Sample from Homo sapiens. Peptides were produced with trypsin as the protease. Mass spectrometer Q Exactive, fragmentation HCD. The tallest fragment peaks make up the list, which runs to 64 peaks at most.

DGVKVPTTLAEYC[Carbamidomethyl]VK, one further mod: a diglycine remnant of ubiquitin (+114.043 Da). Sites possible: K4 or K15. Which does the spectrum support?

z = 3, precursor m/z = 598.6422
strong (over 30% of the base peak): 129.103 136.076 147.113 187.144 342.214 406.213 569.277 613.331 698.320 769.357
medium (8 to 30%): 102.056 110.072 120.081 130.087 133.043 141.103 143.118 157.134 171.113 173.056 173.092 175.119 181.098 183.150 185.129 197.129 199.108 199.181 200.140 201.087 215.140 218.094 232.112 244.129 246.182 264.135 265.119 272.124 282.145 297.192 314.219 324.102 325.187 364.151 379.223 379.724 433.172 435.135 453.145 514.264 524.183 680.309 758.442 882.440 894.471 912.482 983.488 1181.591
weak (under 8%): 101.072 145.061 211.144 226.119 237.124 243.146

K4 carries the modification: DGVK[GG]VPTTLAEYC[Carbamidomethyl]VK. The modification must be on K4, not on K15, to fit y4 at 569.277, y5 at 698.320 and y6 at 769.357.

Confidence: 99%
Assigned peaks:
mz,ion
102.056,E immonium
129.103,y1-H2O
130.087,y1-NH3
133.043,C(cam) immonium
136.076,Y immonium
145.061,a2
147.113,y1
157.134,internal-LA-CO
171.113,internal-PT-CO
173.056,b2
173.092,internal-AE-CO
181.098,internal-PT-H2O
185.129,internal-LA
187.144,internal-TL-CO
197.129,internal-VP
199.108,internal-PT
201.087,internal-AE
215.140,internal-TL
244.129,a3
246.182,y2
272.124,b3
314.219,internal-VK[GG]-CO
324.102,internal-YC[Carbamidomethyl]
342.214,internal-VK[GG]
364.151,internal-AEY
406.213,y3
435.135,internal-EYC[Carbamidomethyl]-H2O
453.145,internal-EYC[Carbamidomethyl]
514.264,b4
524.183,internal-AEYC[Carbamidomethyl]
569.277,y4
613.331,b5
680.309,y5-H2O
698.320,y5
769.357,y6
882.440,y7
894.471,b8-H2O
912.482,b8
983.488,y8
1181.591,y10